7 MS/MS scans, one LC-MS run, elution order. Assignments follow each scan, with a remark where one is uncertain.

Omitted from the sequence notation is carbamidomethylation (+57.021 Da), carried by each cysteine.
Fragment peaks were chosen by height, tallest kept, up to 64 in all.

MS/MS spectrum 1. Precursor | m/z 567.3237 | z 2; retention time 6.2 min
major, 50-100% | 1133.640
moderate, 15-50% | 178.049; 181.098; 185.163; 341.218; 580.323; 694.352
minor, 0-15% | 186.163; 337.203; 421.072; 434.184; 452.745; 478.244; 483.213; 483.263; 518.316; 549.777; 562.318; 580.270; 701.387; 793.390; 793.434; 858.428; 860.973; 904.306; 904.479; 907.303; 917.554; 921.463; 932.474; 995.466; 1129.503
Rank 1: VLQVNPQHAK [good, 90%]
Mass error: -2.2 ppm | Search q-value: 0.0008
Matched peaks:
| m/z | ion |
|---|---|
| 483.26 | y4 |
| 580.32 | y5 +P |
| 694.35 | y6 +N |
| 793.43 | y7 +V |
| 341.22 | b3 +VLQ |
| 904.48 | y8-NH3 |
| 185.16 | a2 |
| 1133.64 | precursor |

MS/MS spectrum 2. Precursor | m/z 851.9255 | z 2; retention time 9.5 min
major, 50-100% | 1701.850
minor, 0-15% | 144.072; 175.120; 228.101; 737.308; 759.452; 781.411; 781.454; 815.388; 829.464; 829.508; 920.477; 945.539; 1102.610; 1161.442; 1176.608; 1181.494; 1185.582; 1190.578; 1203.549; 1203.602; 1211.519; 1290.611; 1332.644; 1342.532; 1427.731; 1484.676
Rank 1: IEKEGSDLTMVSHTR [good, 90%]
Mass error: +0.5 ppm | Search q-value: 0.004
Matched peaks:
| m/z | ion |
|---|---|
| 175.12 | y1 +R |
| 1332.64 | y12 |
| 1203.60 | b11 |
| 1290.61 | b12 +S |
| 1185.58 | b11-H2O |

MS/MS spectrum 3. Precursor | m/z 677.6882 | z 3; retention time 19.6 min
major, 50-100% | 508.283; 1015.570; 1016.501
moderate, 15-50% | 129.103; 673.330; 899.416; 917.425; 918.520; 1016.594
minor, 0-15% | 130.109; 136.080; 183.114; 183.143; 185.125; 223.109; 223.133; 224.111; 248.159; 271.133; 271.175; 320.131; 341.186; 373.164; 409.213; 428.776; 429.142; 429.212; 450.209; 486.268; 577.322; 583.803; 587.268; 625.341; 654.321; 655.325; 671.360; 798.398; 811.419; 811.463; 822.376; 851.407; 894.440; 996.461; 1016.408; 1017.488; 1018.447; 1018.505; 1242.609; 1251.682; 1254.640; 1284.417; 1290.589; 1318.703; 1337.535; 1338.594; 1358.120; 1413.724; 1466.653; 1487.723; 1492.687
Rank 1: LKENDTESVPELVTVETK [good, 90%]
Mass error: +0.4 ppm | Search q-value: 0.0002
Matched peaks:
| m/z | ion |
|---|---|
| 248.16 | y2 +TK |
| 577.32 | y5 +TVE |
| 918.52 | y8 +ELV |
| 1015.57 | y9 +P |
| 508.28 | y9^2 |
| 917.43 | b8 |
| 1016.50 | b9 +V |
| 1242.61 | b11 +PE |
| 129.10 | y1-H2O |
| 1413.72 | y13-H2O |
| 899.42 | b8-H2O |
| 450.21 | b8-H2O^2 |

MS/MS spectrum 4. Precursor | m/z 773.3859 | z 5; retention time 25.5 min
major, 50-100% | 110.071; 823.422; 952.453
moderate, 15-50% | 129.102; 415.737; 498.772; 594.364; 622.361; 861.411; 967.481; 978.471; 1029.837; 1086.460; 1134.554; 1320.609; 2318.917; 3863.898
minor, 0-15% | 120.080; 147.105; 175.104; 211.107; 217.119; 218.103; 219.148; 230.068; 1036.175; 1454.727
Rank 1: SRAPPIHATTSYVFNDSEHGANLFGLKEPGMIYSR [tentative, 60%]
Matched peaks:
| m/z | ion |
|---|---|
| 823.42 | y7 |
| 952.45 | y8 +E |
| 622.36 | b6 |
| 415.74 | b8^2 +HA |
| 978.47 | b18-H2O^2 |
| 110.07 | Imm-H |
| 120.08 | Imm-F |

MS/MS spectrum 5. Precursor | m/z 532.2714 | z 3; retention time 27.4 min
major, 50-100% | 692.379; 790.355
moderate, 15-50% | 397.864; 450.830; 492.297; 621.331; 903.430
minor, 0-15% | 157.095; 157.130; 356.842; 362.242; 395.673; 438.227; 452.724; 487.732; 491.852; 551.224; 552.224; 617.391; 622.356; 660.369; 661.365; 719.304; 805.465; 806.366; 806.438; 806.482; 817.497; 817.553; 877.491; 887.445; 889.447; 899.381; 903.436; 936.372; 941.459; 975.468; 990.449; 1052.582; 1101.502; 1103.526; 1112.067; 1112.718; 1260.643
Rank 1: SHNPDPAALAEIFGR [good, 90%]
Mass error: +1.5 ppm | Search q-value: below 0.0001
Matched peaks:
| m/z | ion |
|---|---|
| 492.30 | y4 |
| 621.33 | y5 +E |
| 692.38 | y6 +A |
| 805.47 | y7 +L |
| 551.22 | b5 |
| 719.30 | b7 +PA |
| 790.36 | b8 +A |
| 395.67 | b8^2 |
| 903.43 | b9 +L |
| 487.73 | b10^2 +A |
| 1103.53 | b11 +E |

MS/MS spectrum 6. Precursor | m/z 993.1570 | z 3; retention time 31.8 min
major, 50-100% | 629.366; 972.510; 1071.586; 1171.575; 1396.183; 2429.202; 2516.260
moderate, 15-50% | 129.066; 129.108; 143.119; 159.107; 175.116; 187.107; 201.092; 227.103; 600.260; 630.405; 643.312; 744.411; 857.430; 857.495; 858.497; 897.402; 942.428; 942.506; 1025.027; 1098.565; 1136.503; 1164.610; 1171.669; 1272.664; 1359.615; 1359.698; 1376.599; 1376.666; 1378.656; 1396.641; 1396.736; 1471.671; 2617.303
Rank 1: SVSSTSSFFYDRENLSVVDLDNNLIR [good, 90%]
Mass error: +0.9 ppm | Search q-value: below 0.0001
Matched peaks:
| m/z | ion |
|---|---|
| 175.12 | y1 +R |
| 629.37 | y5 |
| 744.41 | y6 +D |
| 857.50 | y7 +L |
| 972.51 | y8 +D |
| 1071.59 | y9 +V |
| 1171.58 | y19^2 |
| 2429.20 | y20 +S |
| 2516.26 | y21 +S |
| 2617.30 | y22 +T |
| 1396.18 | y24^2 +SS |
| 187.11 | b2 +SV |

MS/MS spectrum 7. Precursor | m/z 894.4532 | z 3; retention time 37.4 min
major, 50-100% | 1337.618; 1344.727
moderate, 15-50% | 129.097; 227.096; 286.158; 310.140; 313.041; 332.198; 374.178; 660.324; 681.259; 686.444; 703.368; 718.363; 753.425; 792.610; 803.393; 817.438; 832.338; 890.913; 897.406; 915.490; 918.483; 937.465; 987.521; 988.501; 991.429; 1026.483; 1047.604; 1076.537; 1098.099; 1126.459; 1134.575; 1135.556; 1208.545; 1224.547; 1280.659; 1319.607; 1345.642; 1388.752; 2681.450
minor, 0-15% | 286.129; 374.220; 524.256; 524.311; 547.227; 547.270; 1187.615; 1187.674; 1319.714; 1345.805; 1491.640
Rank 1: HAEILSMDPETIPLFAIQDVEANK [good, 90%]
Mass error: -1.5 ppm | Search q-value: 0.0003
Matched peaks:
| m/z | ion |
|---|---|
| 332.20 | y3 +ANK |
| 803.39 | y7 |
| 987.52 | y9 +AI |
| 1134.58 | y10 +F |
| 1344.73 | y12 +PL |
| 897.41 | b8 |
| 1224.55 | b11 +PET |
| 1337.62 | b12 +I |
| 1319.61 | b12-H2O |
| 660.32 | b12-H2O^2 |

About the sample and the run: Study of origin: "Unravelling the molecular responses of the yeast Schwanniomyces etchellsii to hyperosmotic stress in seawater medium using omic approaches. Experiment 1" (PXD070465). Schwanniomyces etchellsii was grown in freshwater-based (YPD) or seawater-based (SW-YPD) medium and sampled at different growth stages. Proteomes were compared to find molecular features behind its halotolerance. Conditions of this sample: organism: Schwanniomyces etchellsii; strain: CECT 11406; material: yeast cells. enzyme=trypsin. Mass spectrometer used: TripleTOF 6600+.